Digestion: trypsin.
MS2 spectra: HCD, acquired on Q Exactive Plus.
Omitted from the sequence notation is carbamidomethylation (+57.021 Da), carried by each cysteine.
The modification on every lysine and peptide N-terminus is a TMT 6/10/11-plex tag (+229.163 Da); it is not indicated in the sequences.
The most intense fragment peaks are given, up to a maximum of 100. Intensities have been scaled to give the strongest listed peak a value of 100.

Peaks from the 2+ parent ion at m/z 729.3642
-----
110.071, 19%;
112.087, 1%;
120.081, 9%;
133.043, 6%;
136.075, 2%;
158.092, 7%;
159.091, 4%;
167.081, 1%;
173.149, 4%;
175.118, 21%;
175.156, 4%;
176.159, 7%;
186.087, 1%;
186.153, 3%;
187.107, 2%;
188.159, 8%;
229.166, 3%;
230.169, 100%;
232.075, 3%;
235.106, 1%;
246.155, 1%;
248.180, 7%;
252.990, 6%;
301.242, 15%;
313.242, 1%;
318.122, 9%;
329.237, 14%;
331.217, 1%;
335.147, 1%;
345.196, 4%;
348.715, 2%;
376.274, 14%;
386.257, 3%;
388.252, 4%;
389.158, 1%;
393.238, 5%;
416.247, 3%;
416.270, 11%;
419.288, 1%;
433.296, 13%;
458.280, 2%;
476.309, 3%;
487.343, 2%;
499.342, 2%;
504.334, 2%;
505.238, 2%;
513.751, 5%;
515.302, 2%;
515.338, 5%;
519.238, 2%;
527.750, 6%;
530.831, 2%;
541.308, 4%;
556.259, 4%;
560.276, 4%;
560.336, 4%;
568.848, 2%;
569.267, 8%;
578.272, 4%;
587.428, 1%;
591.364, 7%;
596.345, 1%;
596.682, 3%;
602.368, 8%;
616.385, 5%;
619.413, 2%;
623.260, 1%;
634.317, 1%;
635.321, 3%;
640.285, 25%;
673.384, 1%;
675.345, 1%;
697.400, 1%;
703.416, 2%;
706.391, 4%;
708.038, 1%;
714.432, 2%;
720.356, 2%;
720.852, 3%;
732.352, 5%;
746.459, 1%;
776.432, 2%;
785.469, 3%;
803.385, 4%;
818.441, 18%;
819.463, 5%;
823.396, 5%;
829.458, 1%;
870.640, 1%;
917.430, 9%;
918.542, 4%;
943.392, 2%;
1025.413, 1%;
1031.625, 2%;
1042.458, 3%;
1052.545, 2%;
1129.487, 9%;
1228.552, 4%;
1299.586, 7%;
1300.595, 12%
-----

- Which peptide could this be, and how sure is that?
  - VSVTSDFSACR, near certain

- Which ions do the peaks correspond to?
  112.087 immonium R-17; 120.081 immonium F; 133.043 immonium C(cam); 158.092 y1-17; 175.118 y1; 230.169 intact tag; 301.242 a1; 318.122 y2-17; 329.237 b1; 335.147 y2; 389.158 y3-17; 416.270 b2; 487.343 a3; 515.338 b3; 616.385 b4; 623.260 y5-17; 640.285 y5; 703.416 b5; 720.356 parent-18(2+); 720.852 parent-17(2+); 818.441 b6; 943.392 y8; 1042.458 y9; 1052.545 b8; 1129.487 y10